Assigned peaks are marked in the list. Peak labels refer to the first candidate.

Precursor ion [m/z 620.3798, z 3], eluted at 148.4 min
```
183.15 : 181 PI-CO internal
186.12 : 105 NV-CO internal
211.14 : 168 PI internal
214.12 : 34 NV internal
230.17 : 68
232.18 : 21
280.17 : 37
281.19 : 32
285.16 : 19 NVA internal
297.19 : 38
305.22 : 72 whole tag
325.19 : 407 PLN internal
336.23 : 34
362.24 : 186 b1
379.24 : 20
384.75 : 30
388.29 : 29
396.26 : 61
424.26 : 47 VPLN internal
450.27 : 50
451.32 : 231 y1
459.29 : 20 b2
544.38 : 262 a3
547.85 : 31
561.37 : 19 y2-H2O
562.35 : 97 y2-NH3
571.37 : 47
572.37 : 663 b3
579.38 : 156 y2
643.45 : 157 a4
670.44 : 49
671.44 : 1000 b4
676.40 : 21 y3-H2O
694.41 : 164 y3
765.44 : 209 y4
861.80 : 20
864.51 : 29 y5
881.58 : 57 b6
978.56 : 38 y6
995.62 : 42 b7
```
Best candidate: [TMTpro]-GPIVPLNVADQK[TMTpro]
Confidence: 0.99
Mods: a TMTpro tag on the N-terminus and a TMTpro tag on K12
Formula: C72[13C]14H145N17[15N]4O23
Calculated monoisotopic mass: 1858.1173 Da
Error: +0.1 ppm
Cleavages seen: 10 of 11
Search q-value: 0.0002
Taxon: Mus musculus
Observed mass: 1858.118 Da
Residues whose order the peaks leave open: P5-L6

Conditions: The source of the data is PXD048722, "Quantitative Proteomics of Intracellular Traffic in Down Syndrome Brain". organism=Mus musculus. Conditions of this sample: strain: Ts65Dn x B6C3F1 offspring; material: cerebral cortex synaptic fraction; extract: Triton-insoluble synaptic fraction. The protein sample was treated with trypsin for digestion. Acquisition was done on Orbitrap Fusion.